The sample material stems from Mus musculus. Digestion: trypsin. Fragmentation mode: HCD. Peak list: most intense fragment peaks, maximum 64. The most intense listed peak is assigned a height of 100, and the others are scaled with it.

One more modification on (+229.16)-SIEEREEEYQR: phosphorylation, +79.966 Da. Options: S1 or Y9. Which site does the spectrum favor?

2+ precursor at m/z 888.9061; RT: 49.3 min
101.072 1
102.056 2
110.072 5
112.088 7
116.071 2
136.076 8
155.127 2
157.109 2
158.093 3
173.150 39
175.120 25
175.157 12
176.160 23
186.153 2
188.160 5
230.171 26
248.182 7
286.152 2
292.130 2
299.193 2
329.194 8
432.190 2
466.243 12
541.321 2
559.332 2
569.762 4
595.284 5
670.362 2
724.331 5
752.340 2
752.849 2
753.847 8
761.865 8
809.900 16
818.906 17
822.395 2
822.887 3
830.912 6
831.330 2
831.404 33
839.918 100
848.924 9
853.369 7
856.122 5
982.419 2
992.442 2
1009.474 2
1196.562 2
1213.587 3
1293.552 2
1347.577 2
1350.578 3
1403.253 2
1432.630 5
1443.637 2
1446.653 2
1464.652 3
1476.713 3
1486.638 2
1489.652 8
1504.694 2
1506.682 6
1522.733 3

y3 at 466.243, y5 at 724.331 and y6 at 853.369: consistent with S1, not with Y9. The site is S1, that is, (+229.16)-S(+79.97)IEEREEEYQR.

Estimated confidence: near certain
Peak identities:
ion	m/z
imm. Q	101.072
imm. E	102.056
imm. R-NH3	112.088
imm. Y	136.076
y1-H2O	157.109
y1-NH3	158.093
y1	175.120
intact tag	230.171
y2-NH3	286.152
y3	466.243
b3-H3PO4	541.321
y8++	569.762
y4	595.284
b4-H3PO4	670.362
y5	724.331
prec-H3PO4++	839.918
y6	853.369
y7-NH3	992.442
y7	1009.474
b8-H3PO4	1213.587
b8-H2O	1293.552